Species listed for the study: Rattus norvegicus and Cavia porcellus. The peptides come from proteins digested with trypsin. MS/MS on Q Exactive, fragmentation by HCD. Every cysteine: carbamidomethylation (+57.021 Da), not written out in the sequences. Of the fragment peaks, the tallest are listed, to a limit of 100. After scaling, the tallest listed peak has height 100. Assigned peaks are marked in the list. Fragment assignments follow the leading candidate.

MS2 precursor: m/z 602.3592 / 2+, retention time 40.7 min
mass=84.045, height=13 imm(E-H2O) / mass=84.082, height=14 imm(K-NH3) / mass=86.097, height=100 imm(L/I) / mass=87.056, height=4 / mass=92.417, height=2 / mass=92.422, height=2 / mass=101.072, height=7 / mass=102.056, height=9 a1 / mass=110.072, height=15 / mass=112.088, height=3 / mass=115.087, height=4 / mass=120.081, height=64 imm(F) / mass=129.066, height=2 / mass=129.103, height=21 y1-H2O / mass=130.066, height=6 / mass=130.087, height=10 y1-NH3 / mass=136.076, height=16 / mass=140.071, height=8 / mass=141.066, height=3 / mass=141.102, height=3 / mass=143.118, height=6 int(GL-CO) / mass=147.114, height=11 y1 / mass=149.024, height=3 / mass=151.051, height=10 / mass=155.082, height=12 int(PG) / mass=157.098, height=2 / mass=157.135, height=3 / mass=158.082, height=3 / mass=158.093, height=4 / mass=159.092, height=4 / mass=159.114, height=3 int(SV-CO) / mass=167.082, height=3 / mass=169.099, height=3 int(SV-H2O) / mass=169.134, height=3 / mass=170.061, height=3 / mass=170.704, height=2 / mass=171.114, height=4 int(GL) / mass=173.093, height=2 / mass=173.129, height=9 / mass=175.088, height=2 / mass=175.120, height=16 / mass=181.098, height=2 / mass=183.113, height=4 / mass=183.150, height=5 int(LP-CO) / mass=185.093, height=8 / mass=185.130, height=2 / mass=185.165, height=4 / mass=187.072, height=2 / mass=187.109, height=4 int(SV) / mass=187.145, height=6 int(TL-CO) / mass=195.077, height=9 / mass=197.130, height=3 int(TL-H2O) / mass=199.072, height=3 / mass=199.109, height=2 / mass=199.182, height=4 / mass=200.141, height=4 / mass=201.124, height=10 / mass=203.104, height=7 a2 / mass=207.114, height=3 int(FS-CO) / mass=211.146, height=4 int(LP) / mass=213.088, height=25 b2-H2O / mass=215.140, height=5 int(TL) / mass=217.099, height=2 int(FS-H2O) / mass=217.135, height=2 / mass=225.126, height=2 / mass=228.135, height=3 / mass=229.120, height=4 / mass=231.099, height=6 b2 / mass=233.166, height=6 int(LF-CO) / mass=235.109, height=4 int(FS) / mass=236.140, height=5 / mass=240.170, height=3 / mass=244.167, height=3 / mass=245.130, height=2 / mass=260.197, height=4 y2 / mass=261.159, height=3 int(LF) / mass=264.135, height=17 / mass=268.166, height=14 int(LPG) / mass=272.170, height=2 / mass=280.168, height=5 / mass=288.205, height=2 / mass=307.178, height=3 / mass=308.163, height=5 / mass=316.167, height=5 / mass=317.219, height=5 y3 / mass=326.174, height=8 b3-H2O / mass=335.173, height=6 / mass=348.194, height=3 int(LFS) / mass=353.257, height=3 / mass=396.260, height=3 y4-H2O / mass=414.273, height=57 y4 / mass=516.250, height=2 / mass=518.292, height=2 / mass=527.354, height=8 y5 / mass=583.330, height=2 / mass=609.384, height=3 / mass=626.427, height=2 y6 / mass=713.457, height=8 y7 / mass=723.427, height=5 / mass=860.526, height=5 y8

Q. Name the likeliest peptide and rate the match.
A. ETLFSVLPGLK
Confidence: near certain, 99%

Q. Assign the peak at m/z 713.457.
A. The peak at m/z 713.457 is the ion y7, which here means the last 7 residues (SVLPGLK), charge 1+.